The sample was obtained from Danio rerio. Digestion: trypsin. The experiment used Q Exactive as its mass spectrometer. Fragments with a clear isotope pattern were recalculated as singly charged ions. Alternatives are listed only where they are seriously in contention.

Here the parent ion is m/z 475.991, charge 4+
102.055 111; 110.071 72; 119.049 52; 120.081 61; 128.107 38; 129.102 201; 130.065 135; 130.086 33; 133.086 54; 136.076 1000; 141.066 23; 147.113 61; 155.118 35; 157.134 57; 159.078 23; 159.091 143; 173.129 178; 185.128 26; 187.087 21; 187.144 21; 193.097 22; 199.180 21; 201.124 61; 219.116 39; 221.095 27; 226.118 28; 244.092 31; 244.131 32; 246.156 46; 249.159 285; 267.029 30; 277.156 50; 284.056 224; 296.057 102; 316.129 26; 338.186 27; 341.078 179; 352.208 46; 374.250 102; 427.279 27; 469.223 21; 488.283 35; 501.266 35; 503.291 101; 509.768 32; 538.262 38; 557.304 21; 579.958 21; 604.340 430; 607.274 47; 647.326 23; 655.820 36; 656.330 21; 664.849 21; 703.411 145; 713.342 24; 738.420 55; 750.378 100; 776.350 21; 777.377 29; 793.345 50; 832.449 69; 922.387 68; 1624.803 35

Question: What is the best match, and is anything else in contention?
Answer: YLADKYEWEVTEARK - very high

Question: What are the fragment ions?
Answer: 102.06 (imm(E)); 129.10 (y1-H2O); 130.09 (y1-NH3); 136.08 (imm(Y)); 147.11 (y1); 157.13 (int LA-CO); 159.09 (imm(W)); 173.13 (int VT-CO); 185.13 (int LA); 201.12 (int VT); 244.13 (int DK); 249.16 (a2); 277.16 (b2); 316.13 (int EW); 352.21 (y6++); 374.25 (y3); 503.29 (y4); 509.77 (y8++); 579.96 (y14+++); 604.34 (y5); 655.82 (y10++); 703.41 (y6); 777.38 (y12++); 832.45 (y7); 1624.80 (y13)

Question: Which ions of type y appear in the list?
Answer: y1, y3, y4, y5, y6, y7, y8, y10, y12, y13 and y14.